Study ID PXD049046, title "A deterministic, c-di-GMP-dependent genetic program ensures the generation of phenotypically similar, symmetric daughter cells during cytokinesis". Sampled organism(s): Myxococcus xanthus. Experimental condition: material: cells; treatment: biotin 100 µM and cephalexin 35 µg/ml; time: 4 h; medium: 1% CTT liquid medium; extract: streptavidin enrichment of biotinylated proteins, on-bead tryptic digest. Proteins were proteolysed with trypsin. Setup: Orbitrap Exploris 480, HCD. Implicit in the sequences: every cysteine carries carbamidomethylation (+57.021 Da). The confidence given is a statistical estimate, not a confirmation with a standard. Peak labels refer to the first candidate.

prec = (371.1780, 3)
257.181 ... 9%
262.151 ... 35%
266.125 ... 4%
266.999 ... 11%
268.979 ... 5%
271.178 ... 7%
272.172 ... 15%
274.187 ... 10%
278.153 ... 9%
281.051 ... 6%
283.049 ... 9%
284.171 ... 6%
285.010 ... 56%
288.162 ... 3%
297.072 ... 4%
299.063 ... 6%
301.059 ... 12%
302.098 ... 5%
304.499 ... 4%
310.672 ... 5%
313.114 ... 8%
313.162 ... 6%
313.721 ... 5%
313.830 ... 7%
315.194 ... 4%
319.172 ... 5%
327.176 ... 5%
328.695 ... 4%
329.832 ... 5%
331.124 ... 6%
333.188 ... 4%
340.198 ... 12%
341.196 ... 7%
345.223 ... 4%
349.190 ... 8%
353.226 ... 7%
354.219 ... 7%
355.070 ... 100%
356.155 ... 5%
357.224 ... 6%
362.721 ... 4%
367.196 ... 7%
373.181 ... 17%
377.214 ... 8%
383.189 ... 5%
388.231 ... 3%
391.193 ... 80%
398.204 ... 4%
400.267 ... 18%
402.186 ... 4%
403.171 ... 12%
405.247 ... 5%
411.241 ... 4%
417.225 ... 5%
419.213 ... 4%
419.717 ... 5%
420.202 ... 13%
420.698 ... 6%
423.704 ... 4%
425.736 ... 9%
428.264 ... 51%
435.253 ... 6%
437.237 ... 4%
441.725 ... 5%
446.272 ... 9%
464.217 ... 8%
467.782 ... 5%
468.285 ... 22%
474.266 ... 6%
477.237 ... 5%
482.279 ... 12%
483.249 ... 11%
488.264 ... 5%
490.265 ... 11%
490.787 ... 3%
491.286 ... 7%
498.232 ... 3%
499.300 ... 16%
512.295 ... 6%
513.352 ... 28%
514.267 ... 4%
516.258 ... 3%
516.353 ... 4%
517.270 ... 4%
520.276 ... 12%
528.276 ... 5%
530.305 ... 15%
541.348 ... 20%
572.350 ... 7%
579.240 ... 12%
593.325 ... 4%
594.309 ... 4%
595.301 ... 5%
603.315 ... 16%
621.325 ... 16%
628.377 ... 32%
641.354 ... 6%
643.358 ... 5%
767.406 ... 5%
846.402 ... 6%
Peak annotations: 266.13 = b2, 278.15 = y2, 349.19 = y3, 402.19 = b4-H2O, 403.17 = b4-NH3, 420.20 = b4, 423.70 = y8++, 464.22 = y4, 516.26 = b5-NH3, 579.24 = y5, 846.40 = y8
Top hit: QHPGIDDAMK [probable, 90%]
Monoisotopic mass: 1110.5128 Da
Explained intensity: 8%
Backbone bonds with an ion: 6 of 9
Protein's organism: Myxococcus xanthus
Neutral mass: 1110.512 Da
Order taken from the database: Q1-H2, P3-G4, M9-K10